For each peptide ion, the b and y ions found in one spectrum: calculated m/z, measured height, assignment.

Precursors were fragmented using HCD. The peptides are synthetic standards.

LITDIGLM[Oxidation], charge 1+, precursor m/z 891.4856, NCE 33
m/z=166.053, rel=75.0, label=y1
m/z=227.175, rel=57.0, label=b2
m/z=279.137, rel=32.0, label=y2
m/z=328.223, rel=15.0, label=b3
m/z=336.159, rel=40.0, label=y3
m/z=443.250, rel=100.0, label=b4
m/z=449.243, rel=36.0, label=y4
m/z=556.334, rel=9.0, label=b5
m/z=613.356, rel=31.0, label=b6
m/z=665.317, rel=8.0, label=y6
m/z=726.440, rel=6.0, label=b7

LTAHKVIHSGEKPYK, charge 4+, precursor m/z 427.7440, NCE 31
m/z=147.113, rel=17.0, label=y1
m/z=204.118, rel=8.0, label=y3²⁺
m/z=215.139, rel=8.0, label=b2
m/z=268.166, rel=2.0, label=y4²⁺
m/z=310.176, rel=5.0, label=y2
m/z=315.831, rel=5.0, label=y8³⁺
m/z=361.198, rel=3.0, label=y6²⁺
m/z=404.714, rel=12.0, label=y7²⁺
m/z=407.229, rel=38.0, label=y3
m/z=429.247, rel=4.0, label=y11³⁺
m/z=450.774, rel=3.0, label=b8²⁺
m/z=473.243, rel=23.0, label=y8²⁺
m/z=474.933, rel=81.0, label=y12³⁺
m/z=498.612, rel=40.0, label=y13³⁺
m/z=521.288, rel=6.0, label=b14³⁺
m/z=529.785, rel=10.0, label=y9²⁺
m/z=532.295, rel=100.0, label=y14³⁺
m/z=535.324, rel=11.0, label=y4
m/z=551.330, rel=2.0, label=b5
m/z=579.319, rel=15.0, label=y10²⁺
m/z=587.322, rel=2.0, label=b11²⁺
m/z=643.367, rel=39.0, label=y11²⁺
m/z=650.398, rel=7.0, label=b6
m/z=664.366, rel=2.0, label=y5
m/z=711.896, rel=23.0, label=y12²⁺
m/z=721.388, rel=18.0, label=y6
m/z=747.415, rel=2.0, label=y13²⁺
m/z=763.482, rel=2.0, label=b7
m/z=808.420, rel=45.0, label=y7
m/z=945.479, rel=7.0, label=y8
m/z=1058.563, rel=4.0, label=y9
m/z=1157.631, rel=3.0, label=y10

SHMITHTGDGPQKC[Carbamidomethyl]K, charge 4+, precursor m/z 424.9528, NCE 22
m/z=225.098, rel=57.1, label=b2
m/z=354.168, rel=14.3, label=b6²⁺
m/z=359.189, rel=100.0, label=y6²⁺
m/z=416.703, rel=14.3, label=y7²⁺
m/z=445.213, rel=14.3, label=y8²⁺
m/z=490.716, rel=57.1, label=b9²⁺
m/z=491.571, rel=85.7, label=y13³⁺
m/z=495.737, rel=57.1, label=y9²⁺
m/z=519.227, rel=28.6, label=b10²⁺

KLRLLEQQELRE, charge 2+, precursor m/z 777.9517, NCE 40
m/z=148.060, rel=9.9, label=y1
m/z=242.186, rel=11.1, label=b2
m/z=304.162, rel=25.9, label=y2
m/z=398.287, rel=45.7, label=b3
m/z=417.246, rel=100.0, label=y3
m/z=441.282, rel=19.8, label=b7²⁺
m/z=505.311, rel=13.6, label=b8²⁺
m/z=511.371, rel=12.3, label=b4
m/z=546.288, rel=11.1, label=y4
m/z=569.833, rel=11.1, label=b9²⁺
m/z=624.456, rel=14.8, label=b5
m/z=657.362, rel=16.0, label=y10²⁺
m/z=674.347, rel=14.8, label=y5
m/z=704.425, rel=18.5, label=b11²⁺
m/z=753.498, rel=58.0, label=b6
m/z=802.405, rel=58.0, label=y6
m/z=881.557, rel=29.6, label=b7
m/z=931.448, rel=35.8, label=y7
m/z=1009.615, rel=16.0, label=b8
m/z=1044.532, rel=42.0, label=y8
m/z=1138.658, rel=45.7, label=b9
m/z=1157.616, rel=50.6, label=y9

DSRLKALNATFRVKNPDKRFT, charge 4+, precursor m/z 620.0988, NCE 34
m/z=120.066, rel=12.2, label=y1
m/z=203.066, rel=4.1, label=b2
m/z=276.169, rel=4.1, label=y4²⁺
m/z=300.677, rel=2.0, label=b5²⁺
m/z=336.195, rel=20.4, label=b6²⁺
m/z=359.167, rel=12.2, label=b3
m/z=382.208, rel=44.9, label=y6²⁺
m/z=392.737, rel=24.5, label=b7²⁺
m/z=423.235, rel=6.1, label=y3
m/z=439.230, rel=6.1, label=y7²⁺
m/z=449.759, rel=4.1, label=b8²⁺
m/z=458.593, rel=4.1, label=b12³⁺
m/z=472.251, rel=10.2, label=b4
m/z=503.616, rel=2.0, label=y12³⁺
m/z=527.295, rel=4.1, label=y13³⁺
m/z=534.314, rel=12.2, label=b14³⁺
m/z=551.330, rel=100.0, label=y4
m/z=565.309, rel=6.1, label=y14³⁺
m/z=572.329, rel=12.2, label=b15³⁺
m/z=600.346, rel=30.6, label=b5
m/z=603.004, rel=4.1, label=y15³⁺
m/z=604.680, rel=4.1, label=b16³⁺
m/z=609.336, rel=4.1, label=b11²⁺
m/z=630.862, rel=4.1, label=y10²⁺
m/z=643.022, rel=16.3, label=b17³⁺
m/z=666.357, rel=14.3, label=y5
m/z=671.383, rel=24.5, label=b6
m/z=687.386, rel=6.1, label=b12²⁺
m/z=704.396, rel=18.4, label=y11²⁺
m/z=736.920, rel=2.0, label=b13²⁺
m/z=754.920, rel=38.8, label=y12²⁺
m/z=763.410, rel=26.5, label=y6
m/z=784.468, rel=10.2, label=b7
m/z=790.439, rel=44.9, label=y13²⁺
m/z=800.968, rel=16.3, label=b14²⁺
m/z=847.460, rel=51.0, label=y14²⁺
m/z=857.989, rel=12.2, label=b15²⁺
m/z=877.453, rel=4.1, label=y7
m/z=904.002, rel=6.1, label=y15²⁺
m/z=939.521, rel=4.1, label=y16²⁺

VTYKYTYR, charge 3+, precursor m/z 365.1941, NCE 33
m/z=175.119, rel=38.0, label=y1
m/z=201.123, rel=4.0, label=b2
m/z=338.182, rel=9.0, label=y2
m/z=365.698, rel=8.0, label=y5²⁺
m/z=439.230, rel=29.0, label=y3
m/z=447.229, rel=3.0, label=y6²⁺
m/z=497.753, rel=3.0, label=y7²⁺
m/z=602.293, rel=100.0, label=y4
m/z=730.388, rel=58.0, label=y5
m/z=893.452, rel=4.0, label=y6

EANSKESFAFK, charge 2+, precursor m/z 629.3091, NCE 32
m/z=147.113, rel=100.0, label=y1
m/z=201.087, rel=19.0, label=b2
m/z=294.181, rel=96.0, label=y2
m/z=315.130, rel=14.0, label=b3
m/z=365.218, rel=40.0, label=y3
m/z=402.162, rel=3.0, label=b4
m/z=428.732, rel=4.0, label=y7²⁺
m/z=472.248, rel=20.0, label=y8²⁺
m/z=529.269, rel=53.0, label=y9²⁺
m/z=530.257, rel=5.0, label=b5
m/z=556.256, rel=5.0, label=b10²⁺
m/z=564.788, rel=45.0, label=y10²⁺
m/z=599.319, rel=34.0, label=y5
m/z=659.299, rel=12.0, label=b6
m/z=728.361, rel=77.0, label=y6
m/z=746.332, rel=14.0, label=b7
m/z=856.456, rel=39.0, label=y7
m/z=893.400, rel=15.0, label=b8
m/z=943.488, rel=44.0, label=y8
m/z=964.437, rel=29.0, label=b9
m/z=1057.531, rel=37.0, label=y9
m/z=1111.505, rel=12.0, label=b10

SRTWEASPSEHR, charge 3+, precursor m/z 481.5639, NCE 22
m/z=156.593, rel=1.0, label=y2²⁺
m/z=175.119, rel=2.0, label=y1
m/z=312.178, rel=5.0, label=y2
m/z=313.156, rel=100.0, label=y5²⁺
m/z=330.659, rel=6.0, label=b5²⁺
m/z=356.672, rel=26.0, label=y6²⁺
m/z=366.177, rel=16.0, label=b6²⁺
m/z=392.191, rel=9.0, label=y7²⁺
m/z=409.693, rel=27.0, label=b7²⁺
m/z=441.220, rel=4.0, label=y3
m/z=458.220, rel=2.0, label=b8²⁺
m/z=528.253, rel=13.0, label=y4
m/z=531.267, rel=7.0, label=b4
m/z=625.305, rel=78.0, label=y5
m/z=634.786, rel=1.0, label=b11²⁺
m/z=660.310, rel=19.0, label=b5
m/z=712.337, rel=13.0, label=y6
m/z=731.347, rel=30.0, label=b6
m/z=783.374, rel=5.0, label=y7
m/z=818.379, rel=34.0, label=b7

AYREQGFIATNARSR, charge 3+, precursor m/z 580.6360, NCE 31
m/z=175.119, rel=40.0, label=y1
m/z=388.212, rel=20.0, label=y7²⁺
m/z=546.799, rel=40.0, label=y10²⁺
m/z=569.288, rel=80.0, label=b10²⁺
m/z=610.828, rel=60.0, label=y11²⁺
m/z=675.350, rel=100.0, label=y12²⁺
m/z=704.380, rel=20.0, label=y6
m/z=705.331, rel=40.0, label=b6
m/z=775.417, rel=20.0, label=y7
m/z=852.400, rel=80.0, label=b7
m/z=965.484, rel=20.0, label=b8